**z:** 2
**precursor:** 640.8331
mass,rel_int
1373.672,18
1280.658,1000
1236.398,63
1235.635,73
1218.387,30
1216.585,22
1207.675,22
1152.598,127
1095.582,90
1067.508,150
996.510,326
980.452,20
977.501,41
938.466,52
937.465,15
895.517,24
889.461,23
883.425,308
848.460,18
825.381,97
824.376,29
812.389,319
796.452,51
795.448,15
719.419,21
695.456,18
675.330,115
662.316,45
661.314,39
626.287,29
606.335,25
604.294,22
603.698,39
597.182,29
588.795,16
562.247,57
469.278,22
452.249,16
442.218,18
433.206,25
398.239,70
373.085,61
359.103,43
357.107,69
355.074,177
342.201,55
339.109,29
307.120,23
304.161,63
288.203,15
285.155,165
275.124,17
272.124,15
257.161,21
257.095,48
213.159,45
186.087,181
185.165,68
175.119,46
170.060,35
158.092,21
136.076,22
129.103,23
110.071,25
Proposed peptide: (+57.02)-AGVLAHLEEER - good, 85%
Elemental formula: C54H89N17O19
Theoretical neutral mass: 1279.6521 Da
Mass error: -0.3 ppm
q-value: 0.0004
Peaks accounted for:
ion	m/z
prec	1280.658
y8	996.510
y6	812.389
y7	883.425
b2	186.087
b3	285.155
y10	1152.598
y5	675.330
y9	1095.582
b4	398.239
internal VL-CO	185.165
y2	304.161
y4	562.247
y1	175.119
internal VL	213.159
b9	977.501
y3	433.206
imm H	110.071
b6	606.335
b5	469.278
a3	257.161
a2	158.092
b7	719.419
b8	848.460
y7 2+	442.218

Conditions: The sample was taken from Homo sapiens. Conditions of this sample: strain: Jurkat T cells with Raji B cells; material: cell lysate; extract: Strep-Tactin affinity purification of PD-1 complexes. Proteins were proteolysed with trypsin. Run on Orbitrap Fusion Lumos. Fragment m/z values are singly charged equivalents where a charge could be assigned, and as recorded otherwise.